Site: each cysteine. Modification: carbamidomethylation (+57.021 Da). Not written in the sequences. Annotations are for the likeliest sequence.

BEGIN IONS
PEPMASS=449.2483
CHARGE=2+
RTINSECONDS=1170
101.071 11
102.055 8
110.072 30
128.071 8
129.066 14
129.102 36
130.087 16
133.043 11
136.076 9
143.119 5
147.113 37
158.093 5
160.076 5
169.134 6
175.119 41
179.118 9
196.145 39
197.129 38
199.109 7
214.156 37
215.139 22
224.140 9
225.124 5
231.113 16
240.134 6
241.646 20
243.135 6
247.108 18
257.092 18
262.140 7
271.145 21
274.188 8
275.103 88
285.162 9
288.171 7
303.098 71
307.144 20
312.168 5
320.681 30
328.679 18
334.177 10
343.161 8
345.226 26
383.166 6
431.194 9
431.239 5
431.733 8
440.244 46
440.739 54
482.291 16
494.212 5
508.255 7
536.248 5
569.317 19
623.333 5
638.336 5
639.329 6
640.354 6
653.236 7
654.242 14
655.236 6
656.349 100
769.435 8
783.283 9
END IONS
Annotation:
mz,ion
656.349,y6
440.739,precursor-NH3 2+
440.244,precursor-H2O 2+
175.119,y1
214.156,a2
110.072,imm H
345.226,y3
241.646,y4 2+
569.317,y5
328.679,y6 2+
101.071,a1
224.140,b2-H2O
285.162,y5 2+
769.435,y7
274.188,y2
383.166,int SSHA
639.329,y6-NH3
158.093,y1-NH3
638.336,y6-H2O
225.124,b2-NH3
536.248,b5-NH3
Candidates, best first:
* QISSHAVR	99%
Modifications: none; Elemental formula: C37H64N14O12; Error: -0.9 ppm; Explained intensity: 40%; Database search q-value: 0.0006; From protein: 4-hydroxyphenylpyruvate dioxygenase (A0A8R2G765); Residues the ladder does not order: none

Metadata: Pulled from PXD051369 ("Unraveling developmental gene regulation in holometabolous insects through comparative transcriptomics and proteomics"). The sample originates from Bombyx mori. Sample conditions: material: whole animal; time: pupa, day 3 post-pupation; stage: pupa. The sample was digested using trypsin. The spectra come from Orbitrap Exploris 480, and fragmentation was by HCD.